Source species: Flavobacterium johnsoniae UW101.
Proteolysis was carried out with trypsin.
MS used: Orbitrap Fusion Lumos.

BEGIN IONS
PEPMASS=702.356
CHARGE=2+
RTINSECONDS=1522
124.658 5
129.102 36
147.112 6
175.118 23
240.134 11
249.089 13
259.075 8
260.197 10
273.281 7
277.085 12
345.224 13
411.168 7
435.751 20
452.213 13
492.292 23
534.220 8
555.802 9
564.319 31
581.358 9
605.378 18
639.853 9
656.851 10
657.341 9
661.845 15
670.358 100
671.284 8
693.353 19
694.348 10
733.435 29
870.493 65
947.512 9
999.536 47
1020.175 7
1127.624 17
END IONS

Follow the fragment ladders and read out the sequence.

The 2+ precursor ion, m/z 702.356, has neutral mass 1402.697 Da.

y ions: C-terminus first, starting mass water plus a proton (19.018):
y1 175.118: +156.100 = R
y3 345.224: +170.106 = perhaps A + V, or G + L/I (order unknown)
y4 492.292: +147.068 = F
y5 605.378: +113.086 = L/I
y6 733.435: +128.057 = Q
y7 870.493: +137.058 = H
y8 999.536: +129.043 = E
y9 1127.624: +128.088 = K
Taking the last y ion from MH+ leaves 276.08 = perhaps E + M(+15.99) (order unknown)

b series, N-terminal residue first, counted from a proton (1.007):
b2 277.085: +276.078 = perhaps E + M(+15.99) (order unknown)
b4 534.220: +257.135 = perhaps A + W, or E + K, or R + T (order unknown)
b5 671.284: +137.064 = H

Combined: <gap 276.078>KEHQLF<gap 170.106>R. These steps give only the mass of each gap. Mass does not tell L from I, so L stands for either.

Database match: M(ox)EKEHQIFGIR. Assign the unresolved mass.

M(ox)E weighs 276.078, for the gap of 276.078.
GI weighs 170.106, for the gap of 170.106.
The peptide's calculated mass is 1402.703 Da.

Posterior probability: 0.99
Peak annotations: y1 at 175.118; y3 at 345.224; y4 at 492.292; y5 at 605.378; y6 at 733.435; y7 at 870.493; y7^2 at 435.751; y8 at 999.536; y9 at 1127.624; y9^2 at 564.319; b2 at 277.085; b4 at 534.220; b5 at 671.284; y9-NH3^2 at 555.802; b2-H2O at 259.075; a2 at 249.089; precursor-CH4SO^2 at 670.358; precursor-H2O^2 at 693.353